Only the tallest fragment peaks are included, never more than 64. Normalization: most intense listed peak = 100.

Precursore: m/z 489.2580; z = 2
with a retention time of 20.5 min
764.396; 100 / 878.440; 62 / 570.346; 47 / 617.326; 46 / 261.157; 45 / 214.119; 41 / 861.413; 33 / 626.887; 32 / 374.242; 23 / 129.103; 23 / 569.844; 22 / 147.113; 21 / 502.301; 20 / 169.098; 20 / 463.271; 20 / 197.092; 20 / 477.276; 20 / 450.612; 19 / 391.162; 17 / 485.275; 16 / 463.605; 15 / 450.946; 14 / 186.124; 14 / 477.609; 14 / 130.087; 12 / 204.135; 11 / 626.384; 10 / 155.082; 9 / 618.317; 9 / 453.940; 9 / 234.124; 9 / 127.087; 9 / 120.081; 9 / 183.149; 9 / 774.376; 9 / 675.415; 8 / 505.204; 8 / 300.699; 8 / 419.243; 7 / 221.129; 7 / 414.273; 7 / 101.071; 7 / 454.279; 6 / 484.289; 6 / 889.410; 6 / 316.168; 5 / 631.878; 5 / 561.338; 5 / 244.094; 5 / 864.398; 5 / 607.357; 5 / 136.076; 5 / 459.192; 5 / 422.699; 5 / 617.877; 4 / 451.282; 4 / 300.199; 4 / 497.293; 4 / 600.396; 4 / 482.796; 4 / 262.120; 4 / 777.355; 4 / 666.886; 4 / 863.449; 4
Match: VNFDQIGGK - 0.99
Monoisotopic mass: 976.4978 Da
Precursor mass error: +3.7 ppm
Intensity explained: 58%
Protein match: Competence protein ComFB (SAMN02745219_00892, A0A1M6DF55)
Observed mass: 976.501 Da
Order taken from the database: none
Fragment matches:
* 764.396 = y7
* 878.440 = y8
* 617.326 = y6
* 261.157 = y3
* 214.119 = b2
* 861.413 = y8-NH3
* 374.242 = y4
* 129.103 = y1-H2O
* 147.113 = y1
* 502.301 = y5
* 197.092 = b2-NH3
* 391.162 = int(FDQ)
* 485.275 = y5-NH3
* 186.124 = a2
* 130.087 = y1-NH3
* 204.135 = y2
* 234.124 = int(NF-CO)
* 120.081 = imm(F)
* 774.376 = b7
* 505.204 = int(NFDQ)
* 101.071 = imm(Q)
* 244.094 = int(DQ)
* 459.192 = b4-NH3
* 262.120 = int(NF)

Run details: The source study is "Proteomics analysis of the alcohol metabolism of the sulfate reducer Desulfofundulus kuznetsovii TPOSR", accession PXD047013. Origin (species): Desulfofundulus sp. TPOSR. The digest was prepared with trypsin. The spectra come from Orbitrap Exploris 480, and fragmentation was by HCD.